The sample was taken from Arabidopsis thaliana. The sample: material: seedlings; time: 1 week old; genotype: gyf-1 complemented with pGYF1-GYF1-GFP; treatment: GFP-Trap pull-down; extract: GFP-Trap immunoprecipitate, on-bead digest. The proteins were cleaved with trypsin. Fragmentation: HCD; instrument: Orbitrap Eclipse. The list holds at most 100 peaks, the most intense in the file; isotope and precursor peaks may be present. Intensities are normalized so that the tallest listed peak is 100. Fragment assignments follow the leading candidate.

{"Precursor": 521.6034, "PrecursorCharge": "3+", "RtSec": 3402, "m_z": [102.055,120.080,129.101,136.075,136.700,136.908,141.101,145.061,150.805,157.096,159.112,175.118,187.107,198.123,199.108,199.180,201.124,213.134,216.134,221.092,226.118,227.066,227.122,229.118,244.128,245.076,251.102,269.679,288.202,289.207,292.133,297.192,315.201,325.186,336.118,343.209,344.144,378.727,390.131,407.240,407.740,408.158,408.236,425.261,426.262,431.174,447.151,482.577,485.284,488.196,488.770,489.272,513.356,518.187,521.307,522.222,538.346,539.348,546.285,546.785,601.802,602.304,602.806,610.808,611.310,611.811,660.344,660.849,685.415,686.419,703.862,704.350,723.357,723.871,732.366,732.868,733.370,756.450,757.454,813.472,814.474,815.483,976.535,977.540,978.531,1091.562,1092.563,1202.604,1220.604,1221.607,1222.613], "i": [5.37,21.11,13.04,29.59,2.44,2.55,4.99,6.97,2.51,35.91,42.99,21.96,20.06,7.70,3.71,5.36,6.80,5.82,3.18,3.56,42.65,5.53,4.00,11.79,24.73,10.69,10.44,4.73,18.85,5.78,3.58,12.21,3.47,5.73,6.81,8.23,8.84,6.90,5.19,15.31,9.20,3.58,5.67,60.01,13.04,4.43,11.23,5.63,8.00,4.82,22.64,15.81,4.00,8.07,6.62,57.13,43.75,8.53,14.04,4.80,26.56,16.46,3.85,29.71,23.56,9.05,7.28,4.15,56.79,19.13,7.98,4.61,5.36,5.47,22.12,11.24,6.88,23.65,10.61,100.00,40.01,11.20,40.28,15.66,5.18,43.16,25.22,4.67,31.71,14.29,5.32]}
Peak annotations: immonium E (102.055), immonium F (120.080), a2 (129.101), immonium Y (136.075), int. GS (145.061), b2 (157.096), int. SV-CO (159.112), y1 (175.118), int. SV (187.107), int. VE-CO (201.124), y3^2 (213.134), a3 (216.134), int. YG (221.092), b3-H2O (226.118), int. ED-H2O (227.066), b3-H2O 13C (227.122), int. VE (229.118), b3 (244.128), int. ED (245.076), y4^2 (269.679), y2 (288.202), y2 13C (289.207), b4-H2O (325.186), int. DYG (336.118), y5^2 (343.209), int. VED (344.144), y6^2 (378.727), y7^2 (407.240), y7^2 13C (407.740), y3-NH3 (408.236), y3 (425.261), y3 13C (426.262), int. SVED (431.174), y8^2 (488.770), y8^2 13C (489.272), y4 (538.346), y4 13C (539.348), y9^2 (546.285), y9^2 13C (546.785), y10-H2O^2 (601.802), y10-H2O^2 13C (602.304), y10-H2O^2 13C2 (602.806), y10^2 (610.808), y10^2 13C (611.310), y10^2 13C2 (611.811), y11^2 (660.344), y11^2 13C (660.849), y5 (685.415), y5 13C (686.419), y12^2 (703.862), y13-H2O^2 (723.357), y13^2 (732.366), y13^2 13C (732.868), y13^2 13C2 (733.370), y6 (756.450), y6 13C (757.454), y7 (813.472), y7 13C (814.474), y7 13C2 (815.483), y8 (976.535), y8 13C (977.540), y9 (1091.562), y9 13C (1092.563), y10-H2O (1202.604), y10 (1220.604), y10 13C (1221.607), y10 13C2 (1222.613)
Interpretation: VGSVEDYGAFIHLR
Conf.: 99%
Competing matches: none found
Modifications: none; Explained intensity: 87%; Bonds covered: 13 of 13; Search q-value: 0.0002; Order not fixed by the main ion series: none